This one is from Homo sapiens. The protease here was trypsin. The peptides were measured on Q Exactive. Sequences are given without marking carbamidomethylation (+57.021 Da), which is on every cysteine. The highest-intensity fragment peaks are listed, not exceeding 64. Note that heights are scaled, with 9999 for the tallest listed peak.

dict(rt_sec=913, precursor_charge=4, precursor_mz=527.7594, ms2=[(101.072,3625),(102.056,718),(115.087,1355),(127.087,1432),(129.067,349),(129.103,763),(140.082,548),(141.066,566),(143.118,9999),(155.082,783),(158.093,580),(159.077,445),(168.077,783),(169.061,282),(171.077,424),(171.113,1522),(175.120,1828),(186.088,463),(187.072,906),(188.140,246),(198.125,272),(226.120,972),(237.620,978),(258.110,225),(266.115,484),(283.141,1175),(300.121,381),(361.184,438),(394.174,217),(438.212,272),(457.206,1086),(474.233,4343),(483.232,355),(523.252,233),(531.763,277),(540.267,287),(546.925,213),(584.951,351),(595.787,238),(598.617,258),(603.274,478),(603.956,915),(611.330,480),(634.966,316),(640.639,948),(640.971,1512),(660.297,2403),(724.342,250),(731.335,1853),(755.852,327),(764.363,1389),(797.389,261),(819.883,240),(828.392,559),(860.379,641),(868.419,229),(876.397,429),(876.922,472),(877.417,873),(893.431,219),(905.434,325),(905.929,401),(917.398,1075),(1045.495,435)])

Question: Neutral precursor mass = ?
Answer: That works out to 2107.008 Da: (m/z − 1.00728) × 4.

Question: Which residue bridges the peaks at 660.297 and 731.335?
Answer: The spacing of 71.038 matches alanine (A), whose residue mass is 71.037.

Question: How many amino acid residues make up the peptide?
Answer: It has 21 residues.

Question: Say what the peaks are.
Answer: y(1) at 175.120, y(3) at 361.184, y(4) at 474.233, y(4)^2+ at 237.620, y(5) at 603.274, y(6) at 660.297, y(7) at 731.335, y(8) at 860.379, y(9) at 917.398, y(10) at 1045.495, y(10)^2+ at 523.252, y(15)^2+ at 764.363, y(16)^2+ at 828.392, y(17)^2+ at 876.922, y(17)^3+ at 584.951, y(18)^2+ at 905.434, y(18)^3+ at 603.956, b(2) at 171.113, y(1)-NH3 at 158.093, y(4)-NH3 at 457.206, y(15)-NH3^2+ at 755.852, y(16)-NH3^2+ at 819.883, a(2) at 143.118, int. GP-CO at 127.087, int. AG at 129.067, int. GP at 155.082, int. GE-CO at 159.077, int. GE-H2O at 169.061, int. P[Oxidation]G at 171.077, int. QG at 186.088, int. GE at 187.072, int. PQ-CO at 198.125, int. PQ at 226.120, int. GEA at 258.110, int. QGP at 283.141, int. GEP[Oxidation] at 300.121, int. PRGDKG at 611.330, immonium Q at 101.072, immonium E at 102.056, y(17)^2+ iso1 at 877.417, y(18)^2+ iso1 at 905.929

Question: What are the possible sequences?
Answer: GIQGPQGPRGDKGEAGEP[Oxidation]GER
Est. probability: 90%
Lower-ranked matches: none

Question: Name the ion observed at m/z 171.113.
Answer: It is b(2) at m/z 171.113: the first 2 residues (GI), charge 1+.

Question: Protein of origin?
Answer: Collagen alpha-1(II) chain (COL2A1, P02458), residues 1107 to 1127.

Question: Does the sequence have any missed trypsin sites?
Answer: Count: 2. Location: after R9 and K12.